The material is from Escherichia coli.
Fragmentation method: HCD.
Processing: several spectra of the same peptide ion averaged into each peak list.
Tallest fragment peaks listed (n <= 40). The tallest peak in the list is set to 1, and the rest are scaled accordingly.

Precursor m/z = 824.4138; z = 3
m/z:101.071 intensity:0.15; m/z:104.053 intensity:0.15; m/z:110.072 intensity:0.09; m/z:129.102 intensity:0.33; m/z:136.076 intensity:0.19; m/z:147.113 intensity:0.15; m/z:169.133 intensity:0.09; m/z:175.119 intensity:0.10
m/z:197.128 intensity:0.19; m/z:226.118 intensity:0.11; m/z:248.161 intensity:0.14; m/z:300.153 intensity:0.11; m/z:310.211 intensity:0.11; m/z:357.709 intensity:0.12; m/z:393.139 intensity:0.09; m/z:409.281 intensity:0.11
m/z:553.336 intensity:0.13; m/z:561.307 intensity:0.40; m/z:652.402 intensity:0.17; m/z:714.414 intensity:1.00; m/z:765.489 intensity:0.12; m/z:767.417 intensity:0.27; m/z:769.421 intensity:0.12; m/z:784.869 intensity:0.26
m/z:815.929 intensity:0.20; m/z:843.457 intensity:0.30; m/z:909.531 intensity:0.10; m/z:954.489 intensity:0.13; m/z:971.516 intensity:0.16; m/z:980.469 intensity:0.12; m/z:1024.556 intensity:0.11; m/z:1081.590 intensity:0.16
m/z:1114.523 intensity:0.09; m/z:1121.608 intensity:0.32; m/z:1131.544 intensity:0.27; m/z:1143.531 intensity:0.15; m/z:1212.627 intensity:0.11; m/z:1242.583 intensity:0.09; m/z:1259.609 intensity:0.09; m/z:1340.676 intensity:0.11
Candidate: DKPVIVVD[+14.0157]GSGMQC[+57.0215]QEPANALTK
Assignment confidence: fairly confident, 95%
PTMs: methylation on D8 and carbamidomethylation on C14
Molecular formula: C104H175N29O36S2
Calculated mass: 2470.2196 Da
Protein: Uncharacterized protein YibN (yibN, P0AG27)
Order not fixed by the main ion series: D1-I5, V7-S10, P17-L21
Annotated peaks: 714.414 = y7; 129.102 = y1-H2O; 843.457 = y8; 1131.544 = y10; 197.128 = internal PV; 652.402 = b6; 971.516 = y9; 1081.590 = b11; 104.053 = imm. M; 101.071 = imm. Q; 147.113 = y1; 248.161 = y2; 553.336 = b5; 954.489 = y9-NH3; 357.709 = y7++; 1212.627 = b12; 1024.556 = b10; 310.211 = internal PVI; 226.118 = b2-H2O; 1340.676 = b13; 409.281 = internal PVIV; 169.133 = internal PV-CO; 1259.609 = y11; 1242.583 = y11-NH3